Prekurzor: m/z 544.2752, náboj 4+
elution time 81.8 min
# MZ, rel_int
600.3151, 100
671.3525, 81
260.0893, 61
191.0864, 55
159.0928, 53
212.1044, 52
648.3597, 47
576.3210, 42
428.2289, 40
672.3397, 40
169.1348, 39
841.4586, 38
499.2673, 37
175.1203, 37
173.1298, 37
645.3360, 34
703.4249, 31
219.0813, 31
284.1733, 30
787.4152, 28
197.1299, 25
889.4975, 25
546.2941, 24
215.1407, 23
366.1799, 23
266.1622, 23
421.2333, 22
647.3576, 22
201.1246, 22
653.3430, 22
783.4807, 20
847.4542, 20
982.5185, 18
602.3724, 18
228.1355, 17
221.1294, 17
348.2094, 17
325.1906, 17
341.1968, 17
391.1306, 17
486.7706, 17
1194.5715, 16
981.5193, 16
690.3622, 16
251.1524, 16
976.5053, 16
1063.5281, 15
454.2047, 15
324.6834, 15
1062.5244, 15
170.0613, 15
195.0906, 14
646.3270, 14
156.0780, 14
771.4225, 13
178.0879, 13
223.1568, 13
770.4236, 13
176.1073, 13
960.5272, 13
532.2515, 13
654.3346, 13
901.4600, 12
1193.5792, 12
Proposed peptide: MSGDLNPLHIDPNVATASGHK
Reliability: 99%
Formula: C92H148N28O31S; Calculated mass: 2173.0586 Da; Precursor mass error: +6.0 ppm; Intensity explained: 40%; Bond coverage: 10 of 20; Protein: Peroxisomal multifunctional enzyme type 2 (101745499, A0A8R2AN00); Residues: 490-510; Organism: Bombyx mori; Neutral mass: 2173.072 Da; Residues the ladder does not order: M1-S2, G3-D4, L5-D11, P12-N13, H20-K21
Fragment matches: y2+ +HK 284.1733 | y3+ +G 341.1968 | y4+ +S 428.2289 | y5+ +A 499.2673 | y6+ +T 600.3151 | y7+ +A 671.3525 | y8+ +V 770.4236 | y10+ +PN 981.5193 | b2+ +MS 219.0813 | b4+ +GD 391.1306 | b11+ 1193.5792 | y2-H2O+ 266.1622 | y7-H2O+ 653.3430 | y7-NH3+ 654.3346 | a2+ 191.0864 | int SGD 260.0893 | int LNP 325.1906 | int HID 366.1799 | int PLHID 576.3210 | y10+ isotope 982.5185

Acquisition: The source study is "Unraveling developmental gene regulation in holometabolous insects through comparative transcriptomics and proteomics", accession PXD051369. Biological source: Bombyx mori. Experimental condition: material: whole animal; time: egg, freshly laid (white); stage: egg. For digestion, trypsin was used. Run on Orbitrap Exploris 480, fragmented with HCD.